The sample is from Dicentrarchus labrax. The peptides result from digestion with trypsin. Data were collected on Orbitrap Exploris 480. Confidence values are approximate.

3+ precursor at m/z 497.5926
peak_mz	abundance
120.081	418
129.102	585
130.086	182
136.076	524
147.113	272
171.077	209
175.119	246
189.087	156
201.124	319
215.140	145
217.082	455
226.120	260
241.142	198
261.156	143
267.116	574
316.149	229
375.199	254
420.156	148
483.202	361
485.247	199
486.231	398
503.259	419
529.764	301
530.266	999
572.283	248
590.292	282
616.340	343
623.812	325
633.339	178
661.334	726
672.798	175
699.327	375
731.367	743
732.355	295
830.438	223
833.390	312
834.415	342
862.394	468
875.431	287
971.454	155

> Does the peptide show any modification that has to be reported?
Yes, modified as follows: carbamidomethylation on C4.

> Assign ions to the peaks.
147.11	y1
261.16	y2
375.20	y3
616.34	y5
731.37	y6
830.44	y7
503.26	b4
590.29	b5
661.33	b6
875.43	b8
129.10	y1-H2O
130.09	y1-NH3
485.25	b4-H2O
572.28	b5-H2O
633.34	a6
420.16	internal TC[Carbamidomethyl]SA

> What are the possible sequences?
KITC[Carbamidomethyl]SAVDIQNNK, 0.99

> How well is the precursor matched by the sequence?
Referenced to the computed m/z of 497.5926, the error is +0.1 ppm.

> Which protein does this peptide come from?
Complement component 5 (A0A8P4K0Z8), residues 1653 to 1665 (shared; other genes: 2).

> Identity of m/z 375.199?
Identity of m/z 375.199: y3 - the last 3 residues (NNK), charge 1+.